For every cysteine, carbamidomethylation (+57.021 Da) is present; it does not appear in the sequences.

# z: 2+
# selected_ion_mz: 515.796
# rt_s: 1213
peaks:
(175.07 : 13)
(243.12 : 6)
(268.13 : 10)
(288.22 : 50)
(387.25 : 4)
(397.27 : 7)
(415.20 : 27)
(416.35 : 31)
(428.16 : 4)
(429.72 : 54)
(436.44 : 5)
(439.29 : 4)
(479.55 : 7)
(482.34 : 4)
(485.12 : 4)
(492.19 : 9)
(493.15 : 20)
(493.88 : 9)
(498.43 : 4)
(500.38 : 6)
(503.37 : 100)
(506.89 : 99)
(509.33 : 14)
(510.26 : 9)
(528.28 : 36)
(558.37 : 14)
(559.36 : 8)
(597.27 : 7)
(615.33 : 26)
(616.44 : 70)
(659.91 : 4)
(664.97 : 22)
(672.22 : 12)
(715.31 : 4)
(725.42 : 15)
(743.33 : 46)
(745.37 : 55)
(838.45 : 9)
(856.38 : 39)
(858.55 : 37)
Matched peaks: 175.07 y(1) +R | 288.22 y(2) +I | 416.35 y(3) +Q | 503.37 y(4) +S | 616.44 y(5) +I | 745.37 y(6) +E | 858.55 y(7) +L | 429.72 y(7)++ | 415.20 b(4) | 528.28 b(5) +I | 615.33 b(6) +S | 743.33 b(7) +Q | 856.38 b(8) +I | 485.12 y(4)-H2O | 243.12 y(4)-H2O++ | 268.13 b(3)-H2O | 397.27 b(4)-H2O | 597.27 b(6)-H2O | 725.42 b(7)-H2O | 838.45 b(8)-H2O | 387.25 a(4) | 500.38 a(5) | 715.31 a(7) | 506.89 precursor-H2O++
Best candidate: ATLEISQIR
Reliability: confident, 99%
Elemental formula: C44H79N13O15
Share of listed intensity explained: 84%
Bond coverage: 7 of 8
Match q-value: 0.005
Precursor neutral mass: 1029.577 Da

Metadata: The sample is from Doryteuthis pealeii. The sample: extract: SDS-PAGE in-gel tryptic digest. Proteins were proteolysed with trypsin. Fragmentation: CID; instrument: LTQ Orbitrap. Fragment m/z values are accurate only to about 0.5.